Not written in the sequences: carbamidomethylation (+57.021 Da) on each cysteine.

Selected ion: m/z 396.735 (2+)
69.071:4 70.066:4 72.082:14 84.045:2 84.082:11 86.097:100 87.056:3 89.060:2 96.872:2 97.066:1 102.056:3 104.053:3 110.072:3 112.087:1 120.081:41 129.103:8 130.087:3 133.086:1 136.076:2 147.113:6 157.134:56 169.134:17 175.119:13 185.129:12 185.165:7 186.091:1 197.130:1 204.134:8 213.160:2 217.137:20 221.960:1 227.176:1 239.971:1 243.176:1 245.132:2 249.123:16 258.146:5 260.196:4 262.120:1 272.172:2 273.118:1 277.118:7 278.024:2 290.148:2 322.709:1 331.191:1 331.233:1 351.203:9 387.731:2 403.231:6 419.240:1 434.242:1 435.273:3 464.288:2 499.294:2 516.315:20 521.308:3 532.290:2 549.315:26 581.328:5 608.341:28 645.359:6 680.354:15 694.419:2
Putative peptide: AISGLFGK
P(correct): 0.99
Modified residues: none | Chemical formula: C37H61N9O10 | Theoretical neutral mass: 791.4541 Da | Explained intensity: 54% | Bond coverage: 6 of 7 | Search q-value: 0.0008 | Organism: Saccharomyces cerevisiae | Precursor neutral mass: 791.455 Da
Marked peaks: 147.113 (y1), 204.134 (y2), 351.203 (y3), 464.288 (y4), 521.308 (y5), 608.341 (y6), 185.129 (b2), 129.103 (y1-H2O), 130.087 (y1-NH3), 157.134 (a2), 387.731 (prec-H2O++), 258.146 (internal ISG), 84.082 (Imm-K-NH3), 86.097 (Imm-L/I), 120.081 (Imm-F)

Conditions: The sample is from Saccharomyces cerevisiae. Recorded for this sample: treatment: anti-FLAG pull-down (bait Xrn1-FLAG); extract: SDS-PAGE in-gel tryptic digest. Proteolysis: trypsin. The spectra come from Q Exactive, and fragmentation was by HCD.